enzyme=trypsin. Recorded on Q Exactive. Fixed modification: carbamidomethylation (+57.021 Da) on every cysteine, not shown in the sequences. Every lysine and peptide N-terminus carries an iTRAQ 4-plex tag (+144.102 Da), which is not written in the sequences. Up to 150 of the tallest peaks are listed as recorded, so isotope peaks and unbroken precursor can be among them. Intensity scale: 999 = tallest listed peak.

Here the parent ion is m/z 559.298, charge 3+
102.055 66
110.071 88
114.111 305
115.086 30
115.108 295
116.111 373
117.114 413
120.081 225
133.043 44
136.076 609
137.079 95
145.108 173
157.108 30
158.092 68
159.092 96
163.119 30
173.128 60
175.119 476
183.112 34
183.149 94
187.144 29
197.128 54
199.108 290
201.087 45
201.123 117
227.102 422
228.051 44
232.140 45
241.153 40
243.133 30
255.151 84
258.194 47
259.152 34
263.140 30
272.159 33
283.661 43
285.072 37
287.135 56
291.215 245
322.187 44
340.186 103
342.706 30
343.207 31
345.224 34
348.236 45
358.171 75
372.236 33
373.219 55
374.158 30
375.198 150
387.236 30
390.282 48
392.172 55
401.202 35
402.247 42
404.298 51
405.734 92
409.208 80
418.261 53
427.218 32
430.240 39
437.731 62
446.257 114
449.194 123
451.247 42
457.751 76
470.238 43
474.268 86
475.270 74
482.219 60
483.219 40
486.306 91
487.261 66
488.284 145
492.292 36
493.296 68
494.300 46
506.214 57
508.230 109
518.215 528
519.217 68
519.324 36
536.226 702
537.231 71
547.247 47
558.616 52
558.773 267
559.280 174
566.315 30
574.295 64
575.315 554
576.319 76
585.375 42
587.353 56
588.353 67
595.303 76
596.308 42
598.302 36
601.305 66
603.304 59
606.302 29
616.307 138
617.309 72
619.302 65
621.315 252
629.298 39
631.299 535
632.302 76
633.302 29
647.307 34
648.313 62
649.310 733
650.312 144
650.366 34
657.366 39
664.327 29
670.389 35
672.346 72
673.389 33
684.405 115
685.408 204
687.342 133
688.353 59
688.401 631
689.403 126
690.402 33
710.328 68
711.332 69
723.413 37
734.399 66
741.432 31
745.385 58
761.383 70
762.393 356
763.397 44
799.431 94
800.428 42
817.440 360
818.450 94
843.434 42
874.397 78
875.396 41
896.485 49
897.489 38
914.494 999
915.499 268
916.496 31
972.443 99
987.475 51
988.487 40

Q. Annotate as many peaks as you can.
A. 102.06 immonium E; 114.11 reporter ion; 115.11 reporter ion; 116.11 reporter ion; 117.11 reporter ion; 133.04 immonium C(cam); 145.11 whole tag; 157.11 y1-H2O; 158.09 y1-NH3; 173.13 SL-CO internal; 175.12 y1; 183.11 SL-H2O internal; 199.11 PE-CO internal; 201.09 AE internal; 201.12 SL internal; 227.10 PE internal; 232.14 b1; 243.13 EL internal; 272.16 SLA internal; 287.14 y2-NH3; 340.19 LPE internal; 358.17 y3-NH3; 374.16 b2-H2O; 375.20 y3; 392.17 b2; 401.20 SLAE internal; 427.22 PELS internal; 449.19 b3; 457.75 y8^2; 488.28 y4; 508.23 a4; 518.22 b4-H2O; 519.22 b4-H2O iso1; 536.23 b4; 537.23 b4 iso1; 575.32 y5; 576.32 y5 iso1; 621.32 a5; 631.30 b5-H2O; 632.30 b5-H2O iso1; 633.30 b5-H2O iso2; 649.31 b5; 650.31 b5 iso1; 670.39 y6-H2O; 688.40 y6; 689.40 y6 iso1; 690.40 y6 iso2; 734.40 a6; 762.39 b6; 763.40 b6 iso1; 799.43 y7-H2O; 800.43 y7-H2O iso1; 817.44 y7; 818.45 y7 iso1; 896.49 y8-H2O; 897.49 y8-H2O iso1; 914.49 y8; 915.50 y8 iso1; 916.50 y8 iso2

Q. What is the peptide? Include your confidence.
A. SCGSLLPELSLAER (almost certain, 99%)

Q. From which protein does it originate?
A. Leucine-rich PPR motif-containing protein, mitochondrial (Lrpprc, Q6PB66), residues 128 to 141.

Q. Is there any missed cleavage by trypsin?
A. The peptide contains none.